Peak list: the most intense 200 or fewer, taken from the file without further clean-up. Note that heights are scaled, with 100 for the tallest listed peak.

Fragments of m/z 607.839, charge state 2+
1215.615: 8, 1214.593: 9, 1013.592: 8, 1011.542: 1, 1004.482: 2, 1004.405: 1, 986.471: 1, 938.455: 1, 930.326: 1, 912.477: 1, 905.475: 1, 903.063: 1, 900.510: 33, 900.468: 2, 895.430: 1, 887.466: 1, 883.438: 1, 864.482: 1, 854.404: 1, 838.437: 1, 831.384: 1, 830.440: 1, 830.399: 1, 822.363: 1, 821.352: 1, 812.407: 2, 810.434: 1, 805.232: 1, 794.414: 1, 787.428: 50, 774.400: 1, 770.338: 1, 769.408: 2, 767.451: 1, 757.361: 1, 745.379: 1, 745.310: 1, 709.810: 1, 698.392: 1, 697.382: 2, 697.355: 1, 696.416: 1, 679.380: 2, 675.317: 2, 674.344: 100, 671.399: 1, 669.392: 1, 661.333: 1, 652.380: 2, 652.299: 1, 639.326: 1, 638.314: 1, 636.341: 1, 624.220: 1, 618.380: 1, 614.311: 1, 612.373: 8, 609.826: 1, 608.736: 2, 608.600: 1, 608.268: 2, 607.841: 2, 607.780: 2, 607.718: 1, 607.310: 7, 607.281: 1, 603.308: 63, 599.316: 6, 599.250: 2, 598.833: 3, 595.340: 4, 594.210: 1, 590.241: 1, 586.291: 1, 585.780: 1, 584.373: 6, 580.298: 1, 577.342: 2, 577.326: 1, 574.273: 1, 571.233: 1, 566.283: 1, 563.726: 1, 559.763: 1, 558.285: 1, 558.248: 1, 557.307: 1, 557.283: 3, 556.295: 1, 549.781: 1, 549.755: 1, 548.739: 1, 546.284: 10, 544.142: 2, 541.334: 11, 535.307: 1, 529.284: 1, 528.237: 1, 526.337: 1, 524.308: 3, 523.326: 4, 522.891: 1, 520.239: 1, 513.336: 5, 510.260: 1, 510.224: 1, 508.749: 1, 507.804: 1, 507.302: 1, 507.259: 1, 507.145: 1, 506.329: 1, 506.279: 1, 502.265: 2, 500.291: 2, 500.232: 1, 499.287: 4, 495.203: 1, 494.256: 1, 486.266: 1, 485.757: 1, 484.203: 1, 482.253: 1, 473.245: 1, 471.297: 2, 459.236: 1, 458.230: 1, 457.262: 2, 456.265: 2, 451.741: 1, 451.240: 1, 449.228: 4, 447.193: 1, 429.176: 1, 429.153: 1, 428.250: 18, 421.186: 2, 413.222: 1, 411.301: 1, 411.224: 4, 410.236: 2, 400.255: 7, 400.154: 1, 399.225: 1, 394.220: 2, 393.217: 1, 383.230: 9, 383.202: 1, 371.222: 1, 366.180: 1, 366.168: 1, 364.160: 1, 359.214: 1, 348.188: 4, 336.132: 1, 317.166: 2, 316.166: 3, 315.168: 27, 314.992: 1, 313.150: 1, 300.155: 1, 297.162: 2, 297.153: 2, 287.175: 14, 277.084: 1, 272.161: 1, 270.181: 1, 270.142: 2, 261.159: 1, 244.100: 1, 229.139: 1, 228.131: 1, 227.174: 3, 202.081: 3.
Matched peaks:
mz,ion
674.34,y8
603.31,y7
787.43,y9
900.51,y10
315.17,b3
428.25,b4
287.18,a3
541.33,b5
546.28,y6
1013.59,y11
612.37,b6
400.26,a4
599.32,precursor-NH3²⁺
584.37,a6
513.34,a5
411.22,b4-NH3
523.33,b5-H2O
449.23,y5
348.19,y4
595.34,b6-NH3
524.31,b5-NH3
227.17,int(IL)
202.08,b2
598.83,precursor-H2O²⁺
297.15,b3-H2O
394.22,y9²⁺
607.84,precursor²⁺
410.24,b4-H2O
769.41,y9-H2O
669.39,b7
507.30,y11²⁺
586.29,y7-NH3
313.15,int(GPTG)
228.13,int(NI)
507.80,y11²⁺ M+1
1011.54,b11
Sequence: SNILLAGPTGSGK
Certainty: 99%
Elemental formula: C52H91N15O18
Measured neutral mass: 1213.663 Da
Residues the ladder does not order: S1-N2, G10-S11, G12-K13

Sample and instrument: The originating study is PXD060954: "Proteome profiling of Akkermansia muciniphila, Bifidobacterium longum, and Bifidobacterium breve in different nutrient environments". The origin of the sample is Akkermansia muciniphila ATCC BAA-835. Conditions of this sample: strain: ATCC BAA-835; treatment: monoculture; medium: BHI base medium; material: cell pellet; time: 24 h. Protein cleavage by trypsin. Mass spectrometer: timsTOF Pro.